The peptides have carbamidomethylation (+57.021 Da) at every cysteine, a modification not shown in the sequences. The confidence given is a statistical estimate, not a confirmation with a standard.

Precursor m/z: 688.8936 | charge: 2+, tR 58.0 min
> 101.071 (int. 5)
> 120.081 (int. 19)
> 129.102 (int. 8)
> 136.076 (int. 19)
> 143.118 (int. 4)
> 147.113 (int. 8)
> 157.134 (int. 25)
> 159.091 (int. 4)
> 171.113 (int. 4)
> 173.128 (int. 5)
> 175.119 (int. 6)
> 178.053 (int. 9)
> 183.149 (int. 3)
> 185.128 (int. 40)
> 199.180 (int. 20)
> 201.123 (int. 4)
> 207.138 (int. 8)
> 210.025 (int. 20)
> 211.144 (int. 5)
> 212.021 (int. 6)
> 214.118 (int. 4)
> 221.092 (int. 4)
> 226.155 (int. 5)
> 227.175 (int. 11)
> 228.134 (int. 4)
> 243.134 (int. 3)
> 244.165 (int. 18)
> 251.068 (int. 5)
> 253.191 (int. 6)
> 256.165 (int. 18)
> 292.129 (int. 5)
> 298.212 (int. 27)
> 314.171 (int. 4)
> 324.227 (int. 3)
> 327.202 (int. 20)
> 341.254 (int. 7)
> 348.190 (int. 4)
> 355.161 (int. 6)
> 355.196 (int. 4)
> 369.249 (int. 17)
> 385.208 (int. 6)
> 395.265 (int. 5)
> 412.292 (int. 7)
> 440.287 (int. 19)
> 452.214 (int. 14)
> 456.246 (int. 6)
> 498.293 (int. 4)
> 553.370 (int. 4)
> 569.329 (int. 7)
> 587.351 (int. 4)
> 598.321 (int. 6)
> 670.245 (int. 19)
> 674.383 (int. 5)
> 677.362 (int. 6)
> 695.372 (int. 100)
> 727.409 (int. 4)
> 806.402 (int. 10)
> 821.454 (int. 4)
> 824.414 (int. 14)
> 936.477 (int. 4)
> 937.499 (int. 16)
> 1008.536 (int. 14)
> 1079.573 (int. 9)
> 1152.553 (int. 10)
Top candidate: AILAALEPPEQPK - confident, 99%
Calculated mass: 1375.7711 Da
Error: +1.1 ppm
Explained intensity: 66%
Bonds covered: 9 of 12
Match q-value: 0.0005
Precursor neutral mass: 1375.773 Da
Peptide ends: one end was not made by the enzyme
Order not fixed by the main ion series: A1-I2, P9-Q11
Fragment matches: 147.113 (y1), 244.165 (y2), 598.321 (y5), 695.372 (y6), 348.190 (y6++), 824.414 (y7), 937.499 (y8), 1008.536 (y9), 1079.573 (y10), 185.128 (b2), 298.212 (b3), 369.249 (b4), 440.287 (b5), 553.370 (b6), 129.102 (y1-H2O), 226.155 (y2-H2O), 355.196 (y3-NH3), 677.362 (y6-H2O), 806.402 (y7-H2O), 157.134 (a2), 341.254 (a4), 412.292 (a5), 199.180 (internal IL-CO), 227.175 (internal IL), 243.134 (internal LE), 256.165 (internal LAA), 314.171 (internal ALE), 355.161 (internal PEQ), 385.208 (internal AALE), 452.214 (internal PPEQ), 101.071 (immonium Q)

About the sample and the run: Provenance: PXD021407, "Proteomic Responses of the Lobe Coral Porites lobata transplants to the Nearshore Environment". The origin of the sample is Porites lobata. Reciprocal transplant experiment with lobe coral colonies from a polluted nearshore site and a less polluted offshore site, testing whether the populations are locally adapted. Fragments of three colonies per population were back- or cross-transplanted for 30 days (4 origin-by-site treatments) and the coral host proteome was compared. Digestion enzyme: trypsin. The mass spectrometer used was Q Exactive, with HCD as the fragmentation method.